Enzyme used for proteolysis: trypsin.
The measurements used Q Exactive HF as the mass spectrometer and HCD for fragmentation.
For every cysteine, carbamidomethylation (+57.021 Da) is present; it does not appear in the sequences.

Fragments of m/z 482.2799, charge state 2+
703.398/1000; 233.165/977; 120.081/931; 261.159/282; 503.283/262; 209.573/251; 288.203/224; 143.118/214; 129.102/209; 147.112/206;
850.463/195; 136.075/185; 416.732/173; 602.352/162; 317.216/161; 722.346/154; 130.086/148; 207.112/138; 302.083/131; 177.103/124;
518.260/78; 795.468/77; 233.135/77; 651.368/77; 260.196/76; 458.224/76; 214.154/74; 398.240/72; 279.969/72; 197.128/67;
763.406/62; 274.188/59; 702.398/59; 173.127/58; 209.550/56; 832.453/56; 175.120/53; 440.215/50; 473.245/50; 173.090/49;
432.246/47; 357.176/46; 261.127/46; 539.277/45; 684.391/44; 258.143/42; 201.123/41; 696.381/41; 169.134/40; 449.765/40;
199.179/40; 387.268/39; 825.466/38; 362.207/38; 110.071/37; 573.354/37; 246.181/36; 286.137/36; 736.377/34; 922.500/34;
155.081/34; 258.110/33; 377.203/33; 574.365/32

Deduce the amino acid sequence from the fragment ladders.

Precursor neutral mass is 962.545 Da (m/z 482.2799, charge state 2+).

y ions: C-terminus first, starting mass water plus a proton (19.018):
y1 147.112: +128.094 = K
y2 246.181: +99.069 = V
y3 317.216: +71.035 = A
y4 432.246: +115.030 = D
y5 503.283: +71.037 = A
y6 602.352: +99.069 = V
y7 703.398: +101.046 = T
y8 850.463: +147.065 = F
Taking the last y ion from MH+ leaves 113.09 = L/I

b series, N-terminal end first, starting from the mass of a proton (1.007):
b2 261.159: +260.152 = perhaps F + L/I (order unknown)
b3 362.207: +101.048 = T

The assignment is LFTVADAVK, and calculation gives its mass as 962.544 Da. Note that the steps do not separate L from I.

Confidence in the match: very strong, 99%
Assignments: 120.081 = immonium F, 129.102 = y1-H2O, 130.086 = y1-NH3, 147.112 = y1, 173.127 = int(TV-CO), 201.123 = int(TV), 233.165 = a2, 246.181 = y2, 258.110 = int(ADA), 261.159 = b2, 286.137 = int(VAD), 317.216 = y3, 357.176 = int(VADA), 362.207 = b3, 416.732 = y8-H2O++, 432.246 = y4, 503.283 = y5, 602.352 = y6, 703.398 = y7, 832.453 = y8-H2O, 850.463 = y8